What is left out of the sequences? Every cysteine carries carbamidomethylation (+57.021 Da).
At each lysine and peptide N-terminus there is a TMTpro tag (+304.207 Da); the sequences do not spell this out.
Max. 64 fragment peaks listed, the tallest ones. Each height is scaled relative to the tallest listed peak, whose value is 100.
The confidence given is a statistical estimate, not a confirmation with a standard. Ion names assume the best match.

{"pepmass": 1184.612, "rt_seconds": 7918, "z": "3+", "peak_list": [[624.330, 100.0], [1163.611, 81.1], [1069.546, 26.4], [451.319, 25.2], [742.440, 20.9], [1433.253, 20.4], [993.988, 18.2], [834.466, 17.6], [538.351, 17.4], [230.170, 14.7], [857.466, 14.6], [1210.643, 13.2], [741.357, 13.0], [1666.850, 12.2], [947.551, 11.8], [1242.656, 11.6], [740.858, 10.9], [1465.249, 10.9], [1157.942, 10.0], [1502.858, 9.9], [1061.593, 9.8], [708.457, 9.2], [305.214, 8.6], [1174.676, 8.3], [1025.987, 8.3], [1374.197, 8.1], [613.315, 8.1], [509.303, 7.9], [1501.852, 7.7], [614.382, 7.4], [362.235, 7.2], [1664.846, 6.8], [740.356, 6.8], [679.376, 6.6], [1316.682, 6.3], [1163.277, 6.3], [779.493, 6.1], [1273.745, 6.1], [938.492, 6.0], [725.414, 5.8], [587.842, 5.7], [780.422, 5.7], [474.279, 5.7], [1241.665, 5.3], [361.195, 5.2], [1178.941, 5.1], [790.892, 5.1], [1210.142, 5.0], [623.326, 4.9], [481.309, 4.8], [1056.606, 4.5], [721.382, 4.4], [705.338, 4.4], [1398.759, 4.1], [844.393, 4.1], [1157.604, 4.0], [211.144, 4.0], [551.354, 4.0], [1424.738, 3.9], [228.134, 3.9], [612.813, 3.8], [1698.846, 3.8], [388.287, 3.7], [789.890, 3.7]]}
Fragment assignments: 451.319 is y1 | 614.382 is y2 | 742.440 is y3 | 857.466 is y4 | 1069.546 is y6 | 1025.987 is y14^2 | 362.235 is b1 | 509.303 is b2 | 624.330 is b3 | 721.382 is b4 | 834.466 is b5 | 947.551 is b6 | 1061.593 is b7 | 1174.676 is b8 | 1273.745 is b9 | 1501.852 is b11 | 725.414 is y3-NH3 | 993.988 is y14-CH4SO^2 | 481.309 is a2 | 1163.277 is precursor-CH4SO^3 | 1178.941 is precursor-NH3^3 | 211.144 is int(PL) | 228.134 is int(LN) | 551.354 is int(PLLNL) | 305.214 is tag ion | 1502.858 is b11 M+1
Sequence: GFDPLLNLVLDGTIEYM[Oxidation]RDPDDQYK
Probability correct: 0.99
PTMs: oxidation on M17 | Chemical formula: C147[13C]14H249N33[15N]4O50S | Calculated mass: 3550.8151 Da | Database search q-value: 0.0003 | Measured neutral mass: 3550.814 Da | Residues the ladder does not order: L10-D11, G12-D19, P20-D21

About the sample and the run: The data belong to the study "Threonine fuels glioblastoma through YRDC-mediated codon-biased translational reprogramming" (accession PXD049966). Origin (species): Homo sapiens. The study asks how threonine and the tRNA t6A-modifying enzyme YRDC support elevated translation in glioblastoma stem cells. Proteomes of patient-derived glioblastoma stem cells grown in control or threonine-altered medium were compared using multiplexed TMTpro labelling. The sample: strain: GSC456; material: glioblastoma stem cells; health: glioblastoma; fraction: 04. Protease: trypsin. Fragment spectra were generated by HCD and measured on Orbitrap Fusion Lumos.